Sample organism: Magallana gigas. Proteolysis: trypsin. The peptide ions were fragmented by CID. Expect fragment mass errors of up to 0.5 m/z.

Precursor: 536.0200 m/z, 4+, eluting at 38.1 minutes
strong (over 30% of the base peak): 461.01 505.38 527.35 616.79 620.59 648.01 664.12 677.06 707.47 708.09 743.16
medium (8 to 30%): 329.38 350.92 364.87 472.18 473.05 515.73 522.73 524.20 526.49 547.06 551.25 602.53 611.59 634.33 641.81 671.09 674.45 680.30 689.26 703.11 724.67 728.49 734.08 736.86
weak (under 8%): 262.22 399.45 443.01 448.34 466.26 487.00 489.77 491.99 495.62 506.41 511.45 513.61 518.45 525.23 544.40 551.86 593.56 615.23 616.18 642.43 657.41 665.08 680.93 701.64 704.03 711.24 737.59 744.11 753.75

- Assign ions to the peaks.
  461.01 [y7++]; 547.06 [y9++]; 620.59 [y10++]; 664.12 [y11++]; 707.47 [y12++]; 472.18 [y12+++]; 743.16 [y13++]; 648.01 [y17+++]; 677.06 [y18+++]; 657.41 [b6]; 728.49 [b7]; 602.53 [b12-H2O++]; 329.38 [b6++ or b3]; 364.87 [b7++ or y9+++]; 611.59 [b12++ or y10-H2O++]

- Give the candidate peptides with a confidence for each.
  LSKQEAASSFGDDRM(ox)LIEK
Match confidence: very strong

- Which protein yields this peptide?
  Propionyl-CoA carboxylase alpha chain, mitochondrial (A0A8W8IXM5), residues 237 to 255 (shared; other genes: 2).

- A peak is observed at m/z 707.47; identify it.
  That peak, m/z 707.47, is y12++: the last 12 residues (SSFGDDRMLIEK), charge 2+.

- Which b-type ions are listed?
  b6 and b7.